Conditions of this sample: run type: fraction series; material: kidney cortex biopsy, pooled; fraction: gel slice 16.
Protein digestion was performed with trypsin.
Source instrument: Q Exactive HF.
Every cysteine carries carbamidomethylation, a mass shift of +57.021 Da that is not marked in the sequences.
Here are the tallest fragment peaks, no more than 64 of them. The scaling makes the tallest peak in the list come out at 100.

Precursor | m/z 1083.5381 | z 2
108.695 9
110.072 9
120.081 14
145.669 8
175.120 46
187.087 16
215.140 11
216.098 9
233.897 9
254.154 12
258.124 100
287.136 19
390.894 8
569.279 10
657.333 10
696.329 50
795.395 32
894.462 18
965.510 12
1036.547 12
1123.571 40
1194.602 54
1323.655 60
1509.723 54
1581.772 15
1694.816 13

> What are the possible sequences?
AWITNAWEASAAVVFASTDR
Conf.: almost certain, 99%
Runners-up: -

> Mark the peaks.
m/z 175.120: y1+
m/z 696.329: y6+
m/z 795.395: y7+
m/z 894.462: y8+
m/z 965.510: y9+
m/z 1036.547: y10+
m/z 1123.571: y11+
m/z 1194.602: y12+
m/z 1323.655: y13+
m/z 1509.723: y14+
m/z 1694.816: y16+
m/z 258.124: b2+
m/z 657.333: b6+
m/z 569.279: b5-NH3+
m/z 215.140: int IT
m/z 216.098: int TN
m/z 287.136: int TNA
m/z 120.081: imm F

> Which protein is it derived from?
Short-chain specific acyl-CoA dehydrogenase, mitochondrial (ACADS, P16219), residues 184 to 203.

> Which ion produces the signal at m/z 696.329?
That peak, m/z 696.329, is y6+: the last 6 residues (FASTDR), charge 1+.

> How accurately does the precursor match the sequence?
Using the theoretical m/z of 1083.5344, one obtains an error of +3.5 ppm.